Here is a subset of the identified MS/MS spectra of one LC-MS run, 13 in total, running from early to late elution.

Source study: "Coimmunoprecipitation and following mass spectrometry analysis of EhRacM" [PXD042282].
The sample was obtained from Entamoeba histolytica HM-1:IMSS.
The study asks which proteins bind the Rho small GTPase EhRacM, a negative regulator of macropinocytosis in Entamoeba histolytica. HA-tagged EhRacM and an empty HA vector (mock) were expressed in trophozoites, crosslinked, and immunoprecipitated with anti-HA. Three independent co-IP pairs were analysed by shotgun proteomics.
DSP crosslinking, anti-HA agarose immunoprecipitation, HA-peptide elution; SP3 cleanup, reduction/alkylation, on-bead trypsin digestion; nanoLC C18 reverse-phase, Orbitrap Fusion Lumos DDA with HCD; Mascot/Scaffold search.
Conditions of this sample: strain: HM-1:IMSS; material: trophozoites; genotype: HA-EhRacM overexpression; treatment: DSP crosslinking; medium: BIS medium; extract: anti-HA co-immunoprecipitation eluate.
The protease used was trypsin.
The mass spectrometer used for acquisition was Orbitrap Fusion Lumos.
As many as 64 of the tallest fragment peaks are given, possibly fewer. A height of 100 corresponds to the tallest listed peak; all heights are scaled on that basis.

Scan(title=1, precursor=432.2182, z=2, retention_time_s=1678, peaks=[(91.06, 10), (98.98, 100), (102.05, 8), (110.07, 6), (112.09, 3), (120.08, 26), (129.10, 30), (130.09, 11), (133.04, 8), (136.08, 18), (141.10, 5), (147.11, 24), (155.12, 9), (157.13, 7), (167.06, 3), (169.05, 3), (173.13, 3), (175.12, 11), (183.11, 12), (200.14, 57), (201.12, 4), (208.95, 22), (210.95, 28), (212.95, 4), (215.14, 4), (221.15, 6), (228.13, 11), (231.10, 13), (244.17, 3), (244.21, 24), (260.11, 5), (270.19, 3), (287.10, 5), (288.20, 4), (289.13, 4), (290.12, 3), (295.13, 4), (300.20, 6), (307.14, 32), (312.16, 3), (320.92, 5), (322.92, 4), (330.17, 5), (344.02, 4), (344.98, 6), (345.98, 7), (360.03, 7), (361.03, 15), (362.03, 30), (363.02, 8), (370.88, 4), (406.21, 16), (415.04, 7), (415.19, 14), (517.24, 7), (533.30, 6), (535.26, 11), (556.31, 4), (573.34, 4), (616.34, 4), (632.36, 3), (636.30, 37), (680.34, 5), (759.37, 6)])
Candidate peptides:
#1 NLTEVC(+57.02)K | firm, 99%
What each peak is: immonium E at 102.05; y1-H2O at 129.10; y1-NH3 at 130.09; immonium C(cam) at 133.04; y1 at 147.11; a2 at 200.14; b2 at 228.13; y2-H2O at 289.13; y2-NH3 at 290.12; y2 at 307.14; b3-NH3 at 312.16; int. TEV at 330.17; y3 at 406.21; y4-H2O at 517.24; y4 at 535.26; y5 at 636.30

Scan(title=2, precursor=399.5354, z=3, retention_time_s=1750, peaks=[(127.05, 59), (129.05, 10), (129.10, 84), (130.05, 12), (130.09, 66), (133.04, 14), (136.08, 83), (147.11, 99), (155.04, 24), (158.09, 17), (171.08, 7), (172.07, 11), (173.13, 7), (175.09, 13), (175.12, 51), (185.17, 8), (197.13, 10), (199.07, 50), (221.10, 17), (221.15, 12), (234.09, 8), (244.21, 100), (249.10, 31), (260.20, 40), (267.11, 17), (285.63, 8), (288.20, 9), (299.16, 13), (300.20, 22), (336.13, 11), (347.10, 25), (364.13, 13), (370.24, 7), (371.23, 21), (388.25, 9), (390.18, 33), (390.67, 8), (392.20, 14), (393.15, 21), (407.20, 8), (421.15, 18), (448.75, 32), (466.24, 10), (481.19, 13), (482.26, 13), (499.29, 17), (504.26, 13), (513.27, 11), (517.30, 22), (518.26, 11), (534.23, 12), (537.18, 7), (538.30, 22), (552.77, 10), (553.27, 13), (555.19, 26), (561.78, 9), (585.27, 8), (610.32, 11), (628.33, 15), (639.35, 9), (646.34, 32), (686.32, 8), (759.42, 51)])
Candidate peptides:
#1 GNEHLEEQIK | firm, 99%
What each peak is: y1-H2O at 129.10; y1-NH3 at 130.09; y1 at 147.11; b2-NH3 at 155.04; b2 at 172.07; y2 at 260.20; y3-H2O at 370.24; y3-NH3 at 371.23; y3 at 388.25; b4-NH3 at 421.15; y7++ at 448.75; y4-H2O at 499.29; y8-H2O++ at 504.26; y8++ at 513.27; y4 at 517.30; b5-NH3 at 534.23; y9-NH3++ at 561.78; y5-H2O at 628.33; y5 at 646.34; y6 at 759.42

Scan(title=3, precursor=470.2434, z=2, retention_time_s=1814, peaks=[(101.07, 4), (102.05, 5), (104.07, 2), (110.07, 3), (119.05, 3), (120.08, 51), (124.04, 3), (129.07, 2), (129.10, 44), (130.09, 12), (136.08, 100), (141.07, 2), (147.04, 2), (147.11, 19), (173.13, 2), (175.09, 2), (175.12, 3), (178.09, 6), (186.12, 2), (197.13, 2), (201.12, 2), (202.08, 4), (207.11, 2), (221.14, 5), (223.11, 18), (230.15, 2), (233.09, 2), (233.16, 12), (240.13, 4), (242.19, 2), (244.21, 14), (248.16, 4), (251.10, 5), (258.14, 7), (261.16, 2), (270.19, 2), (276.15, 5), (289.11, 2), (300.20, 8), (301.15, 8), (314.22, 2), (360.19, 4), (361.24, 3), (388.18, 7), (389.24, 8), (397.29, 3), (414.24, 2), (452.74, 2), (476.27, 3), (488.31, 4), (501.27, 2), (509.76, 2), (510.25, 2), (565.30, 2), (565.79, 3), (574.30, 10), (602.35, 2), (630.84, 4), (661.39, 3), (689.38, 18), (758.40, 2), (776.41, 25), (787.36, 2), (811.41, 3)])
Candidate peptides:
#1 YSSNVIEK | firm, 99%
What each peak is: immonium E at 102.05; y1-H2O at 129.10; y1-NH3 at 130.09; immonium Y at 136.08; y1 at 147.11; int. SN at 202.08; a2 at 223.11; b2-H2O at 233.09; b2 at 251.10; y2-H2O at 258.14; y2 at 276.15; int. SSN at 289.11; int. SNV at 301.15; int. SSNV at 388.18; y3 at 389.24; int. SNVI at 414.24; y4 at 488.31; y5 at 602.35; y6 at 689.38; y7-H2O at 758.40; y7 at 776.41

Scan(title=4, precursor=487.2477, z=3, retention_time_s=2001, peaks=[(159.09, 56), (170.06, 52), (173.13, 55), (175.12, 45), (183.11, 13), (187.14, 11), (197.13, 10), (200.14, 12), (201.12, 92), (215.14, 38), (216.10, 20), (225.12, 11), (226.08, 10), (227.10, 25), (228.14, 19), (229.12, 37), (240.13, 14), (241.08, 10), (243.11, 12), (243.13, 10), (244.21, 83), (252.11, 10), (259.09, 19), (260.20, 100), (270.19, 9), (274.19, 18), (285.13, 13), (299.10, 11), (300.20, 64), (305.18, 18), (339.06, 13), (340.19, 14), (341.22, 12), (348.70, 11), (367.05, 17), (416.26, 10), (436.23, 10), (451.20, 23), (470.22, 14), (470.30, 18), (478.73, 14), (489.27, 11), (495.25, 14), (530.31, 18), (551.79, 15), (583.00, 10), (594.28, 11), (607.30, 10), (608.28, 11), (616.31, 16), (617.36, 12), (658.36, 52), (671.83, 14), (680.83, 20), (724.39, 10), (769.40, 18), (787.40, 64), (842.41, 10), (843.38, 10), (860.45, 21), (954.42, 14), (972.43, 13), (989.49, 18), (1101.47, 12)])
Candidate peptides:
#1 VEELENEKNDIK | firm, 99%
What each peak is: a2 at 201.12; b2 at 229.12; y2 at 260.20; y4 at 489.27; y8++ at 495.25; y9++ at 551.79; y10-H2O++ at 607.30; y10++ at 616.31; y5 at 617.36; y11-H2O++ at 671.83; y11++ at 680.83; b7 at 843.38; y7 at 860.45; y8 at 989.49

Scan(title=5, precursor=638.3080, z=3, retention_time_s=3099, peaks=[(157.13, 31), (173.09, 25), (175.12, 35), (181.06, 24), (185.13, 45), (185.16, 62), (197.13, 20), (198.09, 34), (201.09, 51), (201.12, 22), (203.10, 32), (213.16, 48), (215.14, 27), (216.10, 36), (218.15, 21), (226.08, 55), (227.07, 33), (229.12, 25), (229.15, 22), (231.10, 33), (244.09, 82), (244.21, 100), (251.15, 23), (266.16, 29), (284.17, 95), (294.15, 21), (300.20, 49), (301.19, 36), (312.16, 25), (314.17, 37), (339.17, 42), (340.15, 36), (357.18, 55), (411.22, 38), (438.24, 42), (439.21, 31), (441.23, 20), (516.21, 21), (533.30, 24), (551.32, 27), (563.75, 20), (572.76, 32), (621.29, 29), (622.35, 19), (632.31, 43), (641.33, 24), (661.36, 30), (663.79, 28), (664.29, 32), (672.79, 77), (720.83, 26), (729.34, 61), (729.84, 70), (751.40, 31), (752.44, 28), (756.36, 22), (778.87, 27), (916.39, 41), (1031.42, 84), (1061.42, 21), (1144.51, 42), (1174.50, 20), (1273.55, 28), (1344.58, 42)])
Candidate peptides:
#1 QDIVIAELDC(+57.02)DNKDHK | firm, 99%
What each peak is: int. IA-CO at 157.13; int. AE-CO at 173.09; int. IA at 185.13; int. IV-CO at 185.16; int. AE at 201.09; int. DI-CO at 201.12; int. IV at 213.16; a2 at 216.10; b2-H2O at 226.08; b2-NH3 at 227.07; int. DI at 229.12; b2 at 244.09; y2-H2O at 266.16; y2 at 284.17; int. IAE at 314.17; b3-H2O at 339.17; b3-NH3 at 340.15; b3 at 357.18; b4-H2O at 438.24; b4-NH3 at 439.21; y8++ at 516.21; b5-H2O at 551.32; y9-H2O++ at 563.75; y9++ at 572.76; b6-H2O at 622.35; p-H2O+++ at 632.31; y5 at 641.33; y11-H2O++ at 663.79; y11-H2O++ 13C at 664.29; y11++ at 672.79; y12-NH3++ at 720.83; y12++ at 729.34; y12++ 13C at 729.84; b7-H2O at 751.40; y6 at 756.36; y13++ at 778.87; y7 at 916.39; y8 at 1031.42; y9 at 1144.51; y10 at 1273.55; y11 at 1344.58

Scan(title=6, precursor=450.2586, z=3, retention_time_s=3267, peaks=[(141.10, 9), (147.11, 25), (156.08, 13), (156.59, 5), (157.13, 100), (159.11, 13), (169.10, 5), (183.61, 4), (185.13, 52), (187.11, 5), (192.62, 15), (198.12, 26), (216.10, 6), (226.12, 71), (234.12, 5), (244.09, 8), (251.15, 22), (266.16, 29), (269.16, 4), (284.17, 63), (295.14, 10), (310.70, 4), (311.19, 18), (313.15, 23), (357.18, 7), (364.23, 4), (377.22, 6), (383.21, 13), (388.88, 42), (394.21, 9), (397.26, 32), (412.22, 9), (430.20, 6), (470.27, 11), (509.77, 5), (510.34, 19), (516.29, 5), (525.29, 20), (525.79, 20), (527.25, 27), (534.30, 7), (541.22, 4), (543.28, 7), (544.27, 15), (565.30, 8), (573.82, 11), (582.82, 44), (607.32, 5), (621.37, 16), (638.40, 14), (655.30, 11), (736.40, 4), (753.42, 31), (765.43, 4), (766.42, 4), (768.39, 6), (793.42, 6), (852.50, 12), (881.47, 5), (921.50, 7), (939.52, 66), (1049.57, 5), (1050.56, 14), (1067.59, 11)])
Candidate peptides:
#1 IAPQSVDQLLHK | firm, 99%
What each peak is: int. AP-CO at 141.10; y1 at 147.11; a2 at 157.13; int. SV-CO at 159.11; int. AP at 169.10; b2 at 185.13; int. SV at 187.11; int. PQ-CO at 198.12; int. QS at 216.10; int. PQ at 226.12; int. DQ at 244.09; int. LH at 251.15; y2-H2O at 266.16; y2 at 284.17; int. PQS-H2O at 295.14; y5-NH3++ at 311.19; int. PQS at 313.15; int. DQL at 357.18; int. LLH at 364.23; y6++ at 377.22; y10+++ at 388.88; y3 at 397.26; int. PQSV at 412.22; int. QSVD at 430.20; y8++ at 470.27; y4 at 510.34; y9-H2O++ at 525.29; y9-NH3++ at 525.79; int. PQSVD at 527.25; y9++ at 534.30; y10-H2O++ at 573.82; y10++ at 582.82; y5-NH3 at 621.37; y5 at 638.40; int. PQSVDQ at 655.30; y6-NH3 at 736.40; y6 at 753.42; y7 at 852.50; y8 at 939.52; y9-H2O at 1049.57; y9-NH3 at 1050.56; y9 at 1067.59

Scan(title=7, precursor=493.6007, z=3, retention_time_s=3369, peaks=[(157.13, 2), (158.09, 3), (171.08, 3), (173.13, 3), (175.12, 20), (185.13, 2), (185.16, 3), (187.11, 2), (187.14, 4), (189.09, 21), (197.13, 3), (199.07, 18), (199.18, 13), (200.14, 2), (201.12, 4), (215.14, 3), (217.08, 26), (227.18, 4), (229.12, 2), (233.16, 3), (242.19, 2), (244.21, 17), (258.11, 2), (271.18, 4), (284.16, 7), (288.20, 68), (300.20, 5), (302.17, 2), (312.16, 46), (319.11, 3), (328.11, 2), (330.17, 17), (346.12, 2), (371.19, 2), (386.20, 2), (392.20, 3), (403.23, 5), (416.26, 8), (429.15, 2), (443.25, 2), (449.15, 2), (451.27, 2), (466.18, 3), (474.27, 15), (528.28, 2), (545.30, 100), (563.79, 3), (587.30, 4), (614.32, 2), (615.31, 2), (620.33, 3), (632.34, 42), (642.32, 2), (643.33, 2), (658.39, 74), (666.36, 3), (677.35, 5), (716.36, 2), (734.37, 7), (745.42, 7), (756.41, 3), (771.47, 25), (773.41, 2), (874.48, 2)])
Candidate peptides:
#1 LKDTEFLSEQLR | firm, 99%
What each peak is: y1-NH3 at 158.09; int. LS-CO at 173.13; y1 at 175.12; int. LS at 201.12; b2 at 242.19; int. EQ at 258.11; y2-NH3 at 271.18; y2 at 288.20; int. DTE-H2O at 328.11; int. DTE at 346.12; int. EQL at 371.19; y3 at 416.26; y4-NH3 at 528.28; y4 at 545.30; b5 at 587.30; y5-H2O at 614.32; y5-NH3 at 615.31; y5 at 632.34; b6-H2O at 716.36; b6 at 734.37; y6 at 745.42; y7-H2O at 874.48
Another precursor seems to contribute: DTLIAADLR/2 at m/z 494.28, with b2 at 217.08; b3 at 330.17; y3 at 403.23; b4 at 443.25; y4 at 474.27; y6 at 658.39; y7 at 771.47

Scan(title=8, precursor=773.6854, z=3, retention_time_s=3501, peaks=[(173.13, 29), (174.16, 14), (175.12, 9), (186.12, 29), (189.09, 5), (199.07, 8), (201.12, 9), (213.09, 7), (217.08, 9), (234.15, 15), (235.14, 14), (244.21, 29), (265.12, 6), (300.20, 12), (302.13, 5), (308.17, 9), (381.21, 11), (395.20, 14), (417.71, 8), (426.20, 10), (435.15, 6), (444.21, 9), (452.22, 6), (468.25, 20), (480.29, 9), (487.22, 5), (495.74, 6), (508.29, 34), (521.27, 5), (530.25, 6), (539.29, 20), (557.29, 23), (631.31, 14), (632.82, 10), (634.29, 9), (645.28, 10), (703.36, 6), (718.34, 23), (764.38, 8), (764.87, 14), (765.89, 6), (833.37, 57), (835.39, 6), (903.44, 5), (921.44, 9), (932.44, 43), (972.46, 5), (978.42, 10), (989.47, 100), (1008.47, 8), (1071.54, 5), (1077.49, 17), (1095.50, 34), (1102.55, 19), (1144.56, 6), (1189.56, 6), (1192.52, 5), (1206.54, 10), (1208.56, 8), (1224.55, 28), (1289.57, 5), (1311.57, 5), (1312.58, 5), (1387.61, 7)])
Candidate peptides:
#1 SIGHLPNDSSSEYVDSYSFSK | firm, 99%
What each peak is: a2 at 173.13; int. SE-CO at 189.09; int. SE-H2O at 199.07; b2 at 201.12; int. SE at 217.08; y2 at 234.15; int. VDS at 302.13; int. IGH at 308.17; y3 at 381.21; b4 at 395.20; b8++ at 417.71; b9-H2O++ at 452.22; y4 at 468.25; a5 at 480.29; b10-H2O++ at 495.74; b5 at 508.29; y5 at 631.31; y6 at 718.34; y7 at 833.37; b9-H2O at 903.44; b9 at 921.44; y8 at 932.44; b10 at 1008.47; b11-H2O at 1077.49; b11 at 1095.50; b12-H2O at 1206.54; b12 at 1224.55; y11 at 1311.57; y11 13C at 1312.58; b13 at 1387.61

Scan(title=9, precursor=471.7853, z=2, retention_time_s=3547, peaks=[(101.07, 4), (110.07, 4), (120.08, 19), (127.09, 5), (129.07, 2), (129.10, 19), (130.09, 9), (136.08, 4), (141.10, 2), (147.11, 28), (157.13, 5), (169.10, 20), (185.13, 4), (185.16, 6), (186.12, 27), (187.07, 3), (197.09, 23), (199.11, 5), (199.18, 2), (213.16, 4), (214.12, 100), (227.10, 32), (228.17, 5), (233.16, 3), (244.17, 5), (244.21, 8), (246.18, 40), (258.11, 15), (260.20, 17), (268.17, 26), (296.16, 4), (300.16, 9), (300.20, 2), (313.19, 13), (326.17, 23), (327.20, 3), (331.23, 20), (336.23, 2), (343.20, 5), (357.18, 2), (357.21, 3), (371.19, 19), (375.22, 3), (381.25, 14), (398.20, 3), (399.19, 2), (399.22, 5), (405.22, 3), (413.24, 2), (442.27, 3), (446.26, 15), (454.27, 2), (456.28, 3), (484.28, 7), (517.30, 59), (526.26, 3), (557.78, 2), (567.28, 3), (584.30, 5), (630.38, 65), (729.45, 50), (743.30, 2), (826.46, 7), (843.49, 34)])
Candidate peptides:
#1 VNVLADALK | firm, 99%
What each peak is: y1-H2O at 129.10; y1-NH3 at 130.09; y1 at 147.11; int. LA-CO at 157.13; int. LA at 185.13; int. VL-CO at 185.16; a2 at 186.12; int. AD at 187.07; b2-NH3 at 197.09; int. VL at 213.16; b2 at 214.12; int. ADA at 258.11; y2 at 260.20; b3-NH3 at 296.16; int. LAD at 300.16; b3 at 313.19; int. NVL at 327.20; y3 at 331.23; int. LADA at 371.19; int. VLAD at 399.22; y8-H2O++ at 413.24; y4 at 446.26; y5 at 517.30; y6 at 630.38; y7 at 729.45; y8-NH3 at 826.46; y8 at 843.49

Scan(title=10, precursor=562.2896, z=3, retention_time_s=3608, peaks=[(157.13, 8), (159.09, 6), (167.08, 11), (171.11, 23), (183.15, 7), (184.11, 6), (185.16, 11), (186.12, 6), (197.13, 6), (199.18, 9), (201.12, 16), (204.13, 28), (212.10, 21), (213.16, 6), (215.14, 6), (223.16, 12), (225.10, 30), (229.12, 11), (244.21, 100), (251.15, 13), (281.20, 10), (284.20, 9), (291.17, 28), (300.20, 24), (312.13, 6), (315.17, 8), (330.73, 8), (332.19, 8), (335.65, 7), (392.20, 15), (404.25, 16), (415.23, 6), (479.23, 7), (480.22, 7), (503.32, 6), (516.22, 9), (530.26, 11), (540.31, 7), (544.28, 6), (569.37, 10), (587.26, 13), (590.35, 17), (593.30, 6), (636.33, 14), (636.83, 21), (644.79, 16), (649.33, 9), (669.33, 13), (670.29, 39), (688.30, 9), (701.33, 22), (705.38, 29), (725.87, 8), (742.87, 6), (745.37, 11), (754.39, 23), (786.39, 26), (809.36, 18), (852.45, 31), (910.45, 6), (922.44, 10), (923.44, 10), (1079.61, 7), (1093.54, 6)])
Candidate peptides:
#1 LGLLNDHLC(+57.02)GLM(+15.99)QGK | firm, 99%
What each peak is: b2 at 171.11; y2-H2O at 186.12; y2 at 204.13; b3 at 284.20; y3-NH3 at 315.17; y3 at 332.19; y4-CH4SO at 415.23; y4 at 479.23; int. LNDH at 480.22; y9++ at 530.26; y11++ at 644.79; y6 at 649.33; y12-CH4SO++ at 669.33; y12++ at 701.33; y7-CH4SO at 745.37; y14-CH4SO++ at 754.39; y14++ at 786.39; y7 at 809.36; y8 at 922.44; y8 13C at 923.44; b10 at 1093.54
Another precursor seems to contribute: SHSFGATM(+15.99)FDSVLSGK/3 at m/z 562.93, with b2 at 225.10; y3 at 291.17; b3 at 312.13; y4 at 404.25; y5 at 503.32; b5 at 516.22; b6 at 587.26; y6 at 590.35; b7 at 688.30; y7 at 705.38; y8 at 852.45

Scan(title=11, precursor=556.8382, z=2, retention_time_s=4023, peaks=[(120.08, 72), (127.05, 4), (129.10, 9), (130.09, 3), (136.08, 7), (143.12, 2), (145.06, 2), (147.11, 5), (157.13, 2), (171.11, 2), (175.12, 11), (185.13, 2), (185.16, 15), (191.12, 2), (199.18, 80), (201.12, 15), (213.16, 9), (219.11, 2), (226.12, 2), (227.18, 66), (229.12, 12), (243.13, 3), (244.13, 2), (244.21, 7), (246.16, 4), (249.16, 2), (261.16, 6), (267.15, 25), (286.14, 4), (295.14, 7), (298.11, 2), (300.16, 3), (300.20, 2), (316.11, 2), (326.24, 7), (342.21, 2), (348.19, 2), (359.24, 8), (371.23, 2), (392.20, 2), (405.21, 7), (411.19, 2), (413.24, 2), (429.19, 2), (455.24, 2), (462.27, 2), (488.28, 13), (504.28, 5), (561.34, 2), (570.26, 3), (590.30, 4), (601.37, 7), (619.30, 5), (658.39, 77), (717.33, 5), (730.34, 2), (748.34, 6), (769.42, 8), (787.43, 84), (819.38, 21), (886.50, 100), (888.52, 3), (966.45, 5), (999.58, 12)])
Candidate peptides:
#1 LLVEGIELAR | firm, 99%
What each peak is: int. GI-CO at 143.12; int. LA-CO at 157.13; int. GI at 171.11; y1 at 175.12; int. LA at 185.13; int. LV-CO at 185.16; a2 at 199.18; int. VE-CO at 201.12; int. LV at 213.16; b2 at 227.18; int. VE at 229.12; int. IE at 243.13; y2 at 246.16; int. VEG at 286.14; int. EGI at 300.16; b3 at 326.24; y3-NH3 at 342.21; y3 at 359.24; int. GIEL at 413.24; y4 at 488.28; y5 at 601.37; y6 at 658.39; y7-H2O at 769.42; y7 at 787.43; y8 at 886.50; y9 at 999.58
Another precursor seems to contribute: GDQM(+15.99)ALFAVFDGHGGK/3 at m/z 555.93, with y1 at 147.11; y3 at 261.16; y5 at 455.24; y6 at 570.26; y7 at 717.33

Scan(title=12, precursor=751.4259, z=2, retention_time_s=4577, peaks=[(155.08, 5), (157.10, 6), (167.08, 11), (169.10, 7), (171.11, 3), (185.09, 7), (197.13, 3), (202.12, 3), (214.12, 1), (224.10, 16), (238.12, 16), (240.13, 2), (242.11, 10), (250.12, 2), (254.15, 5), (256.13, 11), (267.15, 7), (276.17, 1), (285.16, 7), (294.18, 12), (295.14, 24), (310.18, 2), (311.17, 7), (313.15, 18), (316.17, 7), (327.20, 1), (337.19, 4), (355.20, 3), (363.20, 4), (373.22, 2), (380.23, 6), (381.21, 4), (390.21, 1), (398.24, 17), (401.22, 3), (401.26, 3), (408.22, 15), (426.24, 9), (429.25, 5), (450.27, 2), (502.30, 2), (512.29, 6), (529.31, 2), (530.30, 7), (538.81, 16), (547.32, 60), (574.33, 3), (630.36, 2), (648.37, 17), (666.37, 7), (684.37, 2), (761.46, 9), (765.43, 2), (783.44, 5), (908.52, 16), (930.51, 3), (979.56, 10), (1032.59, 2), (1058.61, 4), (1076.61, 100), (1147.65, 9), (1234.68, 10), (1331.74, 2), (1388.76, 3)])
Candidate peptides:
#1 IGPSAPAFLTPGVFK | firm, 99%
What each peak is: int. GP at 155.08; int. GV at 157.10; int. PS-H2O at 167.08; int. AP at 169.10; b2 at 171.11; int. PS at 185.09; int. GPS-H2O at 224.10; int. PSA-H2O at 238.12; int. APA at 240.13; int. GPS at 242.11; int. PGV at 254.15; int. PSA at 256.13; y2-H2O at 276.17; y2 at 294.18; int. GPSA at 313.15; int. PAF at 316.17; a4 at 327.20; b4-H2O at 337.19; b4 at 355.20; a5 at 398.24; int. PGVF at 401.22; b5-H2O at 408.22; b5 at 426.24; int. PAFL at 429.25; y4 at 450.27; y5-NH3 at 530.30; y10++ at 538.81; y5 at 547.32; y11++ at 574.33; y6-H2O at 630.36; y6 at 648.37; y13++ at 666.37; y7 at 761.46; y8 at 908.52; y9 at 979.56; y10-H2O at 1058.61; y10 at 1076.61; y11 at 1147.65; y12 at 1234.68; y13 at 1331.74; y14 at 1388.76

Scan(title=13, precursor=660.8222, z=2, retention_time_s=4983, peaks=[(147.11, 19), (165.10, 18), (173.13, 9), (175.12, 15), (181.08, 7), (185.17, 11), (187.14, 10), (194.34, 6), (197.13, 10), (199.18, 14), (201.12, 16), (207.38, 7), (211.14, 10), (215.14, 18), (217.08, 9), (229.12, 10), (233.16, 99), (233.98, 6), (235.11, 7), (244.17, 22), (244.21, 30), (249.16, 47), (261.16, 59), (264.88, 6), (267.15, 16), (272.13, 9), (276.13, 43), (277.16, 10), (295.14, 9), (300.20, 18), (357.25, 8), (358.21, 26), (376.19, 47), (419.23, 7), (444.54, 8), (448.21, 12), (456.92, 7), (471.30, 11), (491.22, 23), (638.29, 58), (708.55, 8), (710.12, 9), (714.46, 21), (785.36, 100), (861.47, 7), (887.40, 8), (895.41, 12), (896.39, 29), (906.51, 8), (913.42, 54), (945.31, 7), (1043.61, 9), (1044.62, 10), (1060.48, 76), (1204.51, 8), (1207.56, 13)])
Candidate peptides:
#1 LFFQFFDSNR | firm, 99%
What each peak is: y1 at 175.12; a2 at 233.16; b2 at 261.16; int. FF-CO at 267.15; y2-NH3 at 272.13; int. FQ at 276.13; int. FF at 295.14; y3 at 376.19; y7-H2O++ at 448.21; y4 at 491.22; y5 at 638.29; y6 at 785.36; y7-H2O at 895.41; y7-NH3 at 896.39; y7 at 913.42; y8 at 1060.48; y9 at 1207.56